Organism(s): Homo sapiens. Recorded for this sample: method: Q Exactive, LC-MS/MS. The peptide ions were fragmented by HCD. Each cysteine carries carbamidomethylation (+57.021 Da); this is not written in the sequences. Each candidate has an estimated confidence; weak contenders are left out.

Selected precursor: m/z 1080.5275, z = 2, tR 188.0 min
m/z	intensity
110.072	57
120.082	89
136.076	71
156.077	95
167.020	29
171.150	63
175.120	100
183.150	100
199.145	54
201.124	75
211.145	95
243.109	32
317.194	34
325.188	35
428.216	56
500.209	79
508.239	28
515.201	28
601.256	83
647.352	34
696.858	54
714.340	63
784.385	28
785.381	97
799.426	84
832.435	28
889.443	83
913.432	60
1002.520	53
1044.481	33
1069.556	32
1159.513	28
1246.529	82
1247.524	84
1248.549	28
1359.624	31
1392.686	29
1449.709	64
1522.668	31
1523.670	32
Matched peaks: y1 +H at 156.08, y2 +S at 243.11, y5 +GAE at 500.21, y6 +T at 601.26, y7 +L at 714.34, y8 +A at 785.38, y10 +GA at 913.43, y11 +M at 1044.48, y12 +D at 1159.51, y13 +S at 1246.53, y14 +L at 1359.62, y15 +Y at 1522.67, b2 +VV at 199.15, b4 +DN at 428.22, b5-NH3 at 508.24, b7-NH3 at 784.39, a2 at 171.15, int. PI-CO at 183.15, int. LS at 201.12, int. PI at 211.15, int. NPI at 325.19, Imm-H at 110.07, Imm-Y at 136.08, y13 M+1 at 1247.52, y15 M+1 at 1523.67
ID: VVDNPIYLSDMGAALTGAESH (prob. 0.99)
Modified residues: none | Molecular formula: C93H146N24O33S | Calculated mass: 2159.0205 Da | Error: +9.2 ppm | Explained intensity: 66% | Cleavages seen: 14 of 20 | Protein match: Lon protease homolog, mitochondrial (LONP1, P36776) | Protein positions: 324-344 | Protein's organism: Homo sapiens | Residues the ladder does not order: D3-N4, P5-I6, G12-A13, G17-E19